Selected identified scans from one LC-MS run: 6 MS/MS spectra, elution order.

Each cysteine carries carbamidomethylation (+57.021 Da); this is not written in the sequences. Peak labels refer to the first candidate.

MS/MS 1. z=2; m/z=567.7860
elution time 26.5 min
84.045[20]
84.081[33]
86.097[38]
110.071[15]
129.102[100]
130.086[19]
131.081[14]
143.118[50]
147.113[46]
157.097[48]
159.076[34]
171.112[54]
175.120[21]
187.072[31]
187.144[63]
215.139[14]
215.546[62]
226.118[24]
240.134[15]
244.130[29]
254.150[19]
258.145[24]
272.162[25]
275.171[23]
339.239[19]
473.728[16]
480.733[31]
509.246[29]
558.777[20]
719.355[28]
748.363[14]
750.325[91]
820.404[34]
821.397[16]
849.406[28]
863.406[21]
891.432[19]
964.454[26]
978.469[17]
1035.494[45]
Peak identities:
  84.045 immonium E-H2O
  84.081 immonium K-NH3
  86.097 immonium L/I
  129.102 a2
  130.086 y1-NH3
  131.081 int. SA-CO
  147.113 y1
  157.097 b2
  159.076 int. SA
  226.118 b3-H2O
  244.130 b3
  258.145 y2-NH3
  275.171 y2
  480.733 y9-H2O^2
  509.246 y10-H2O^2
  558.777 precursor-H2O^2
  719.355 y6
  820.404 y7
  978.469 y9
  1035.494 y10
Possible peptides:
  VGSATSDIEQK (99%)
Intensity explained: 51% | Bond coverage: 7 of 10 | Measured neutral mass: 1133.557 Da | Order not fixed by the main ion series: S6-E9

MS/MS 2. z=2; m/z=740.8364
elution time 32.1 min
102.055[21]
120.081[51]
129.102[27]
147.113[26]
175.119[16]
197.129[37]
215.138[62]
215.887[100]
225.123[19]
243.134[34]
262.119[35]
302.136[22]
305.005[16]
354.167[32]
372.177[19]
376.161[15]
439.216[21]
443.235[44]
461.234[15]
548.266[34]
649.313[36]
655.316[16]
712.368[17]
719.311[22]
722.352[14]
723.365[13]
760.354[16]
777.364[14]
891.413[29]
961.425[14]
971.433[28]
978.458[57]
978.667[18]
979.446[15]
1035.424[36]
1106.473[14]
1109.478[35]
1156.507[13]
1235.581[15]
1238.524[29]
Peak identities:
  102.055 a1
  129.102 y1-H2O
  147.113 y1
  215.138 a2
  225.123 b2-H2O
  243.134 b2
  354.167 b3-H2O
  372.177 b3
  461.234 y5
  548.266 y6
  649.313 y7
  760.354 y8-NH3
  777.364 y8
  891.413 y9
  1109.478 y11
  1238.524 y12
Possible peptides:
  ELEM[Oxidation]ANQTSGDAAK (99%)
Intensity explained: 41% | Bond coverage: 8 of 13 | Measured neutral mass: 1479.658 Da | Order not fixed by the main ion series: E1-L2, M4-A5, G10-A13

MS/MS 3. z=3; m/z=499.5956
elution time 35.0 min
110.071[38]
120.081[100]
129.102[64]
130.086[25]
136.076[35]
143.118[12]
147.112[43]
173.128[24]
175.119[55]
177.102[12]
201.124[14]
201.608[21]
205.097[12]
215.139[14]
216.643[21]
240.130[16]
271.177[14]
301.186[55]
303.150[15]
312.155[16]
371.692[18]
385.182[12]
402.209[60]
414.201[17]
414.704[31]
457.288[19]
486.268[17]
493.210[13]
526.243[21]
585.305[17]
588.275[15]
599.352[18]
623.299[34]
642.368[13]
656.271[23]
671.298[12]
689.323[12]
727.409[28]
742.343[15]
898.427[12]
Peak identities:
  110.071 immonium H
  120.081 immonium F
  129.102 y1-H2O
  130.086 y1-NH3
  147.112 y1
  177.102 int. GF-CO
  205.097 int. GF
  240.130 b4^2
  301.186 y3
  303.150 b6-H2O^2
  312.155 b6^2
  414.201 b8^2
  486.268 y5
  599.352 y6
  623.299 b6
  727.409 y8
  898.427 b9
Possible peptides:
  RHGQSGFGALNAPGK (99%)
Intensity explained: 52% | Bond coverage: 8 of 14 | Measured neutral mass: 1495.765 Da | Order not fixed by the main ion series: R1-Q4, S5-G6, N11-A12, P13-G14

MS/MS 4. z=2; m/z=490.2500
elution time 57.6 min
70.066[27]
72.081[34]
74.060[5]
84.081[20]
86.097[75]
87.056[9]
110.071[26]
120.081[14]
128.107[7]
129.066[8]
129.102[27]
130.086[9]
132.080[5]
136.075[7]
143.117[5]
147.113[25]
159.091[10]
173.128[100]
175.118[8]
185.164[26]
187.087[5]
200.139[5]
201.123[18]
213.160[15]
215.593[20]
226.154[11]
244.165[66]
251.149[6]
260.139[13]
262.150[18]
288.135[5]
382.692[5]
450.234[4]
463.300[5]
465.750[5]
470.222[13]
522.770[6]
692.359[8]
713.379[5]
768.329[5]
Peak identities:
  74.060 a1
  84.081 immonium K-NH3
  86.097 immonium L/I
  129.102 y1-H2O
  130.086 y1-NH3
  147.113 y1
  159.091 immonium W
  200.139 y2-H2O
  201.123 y2-NH3
  260.139 a2
  288.135 b2
  450.234 y4
  692.359 y6
Possible peptides:
  TWELMTAK (90%)
Intensity explained: 33% | Bond coverage: 3 of 7 | Measured neutral mass: 978.485 Da | Order not fixed by the main ion series: T1-W2, E3-L4, M5-A7

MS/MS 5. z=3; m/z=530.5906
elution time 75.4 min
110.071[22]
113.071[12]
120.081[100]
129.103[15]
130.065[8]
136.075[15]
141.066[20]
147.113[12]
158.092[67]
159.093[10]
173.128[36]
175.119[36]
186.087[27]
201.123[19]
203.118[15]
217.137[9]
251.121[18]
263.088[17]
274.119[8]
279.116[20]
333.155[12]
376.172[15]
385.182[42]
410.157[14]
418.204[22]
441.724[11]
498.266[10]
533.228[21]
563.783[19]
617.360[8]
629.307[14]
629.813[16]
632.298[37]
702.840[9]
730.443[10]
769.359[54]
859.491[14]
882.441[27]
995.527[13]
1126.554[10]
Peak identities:
  110.071 immonium H
  120.081 immonium F
  158.092 a2
  175.119 y1
  186.087 b2
  251.121 int. FM-CO
  263.088 int. MM
  279.116 int. FM
  333.155 b3
  376.172 int. MML
  385.182 y6^2
  410.157 int. FMM
  418.204 y3
  441.724 y7^2
  498.266 y8^2
  533.228 y4
  563.783 y9^2
  629.307 y10^2
  629.813 y10^2 iso1
  632.298 y5
  702.840 y11^2
  769.359 y6
  882.441 y7
  995.527 y8
Possible peptides:
  NAFMMLIHVDQDR (99%)
Intensity explained: 75% | Bond coverage: 10 of 12 | Measured neutral mass: 1588.750 Da | Order not fixed by the main ion series: N1-A2, Q11-D12

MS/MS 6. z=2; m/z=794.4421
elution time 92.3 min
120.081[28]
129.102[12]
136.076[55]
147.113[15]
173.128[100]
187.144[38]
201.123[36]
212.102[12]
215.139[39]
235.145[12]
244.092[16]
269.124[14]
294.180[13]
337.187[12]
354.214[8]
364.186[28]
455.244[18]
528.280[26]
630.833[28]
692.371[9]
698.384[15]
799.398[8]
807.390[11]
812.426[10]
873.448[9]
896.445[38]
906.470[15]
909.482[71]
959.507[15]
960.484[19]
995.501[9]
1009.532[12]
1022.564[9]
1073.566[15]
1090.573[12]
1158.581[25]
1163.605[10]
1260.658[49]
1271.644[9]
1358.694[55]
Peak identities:
  120.081 immonium F
  187.144 a2
  215.139 b2
  630.833 y11^2
  692.371 y5
  906.470 y7
  1163.605 y10
  1260.658 y11
Possible peptides:
  TIIPGSIVDEFLQR (90%)
Intensity explained: 23% | Bond coverage: 5 of 13 | Measured neutral mass: 1586.870 Da | Order not fixed by the main ion series: T1-I2, G5-I7, V8-D9, E10-R14

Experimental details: The peptides result from digestion with trypsin. Note that the data were acquired on Q Exactive HF-X with HCD fragmentation.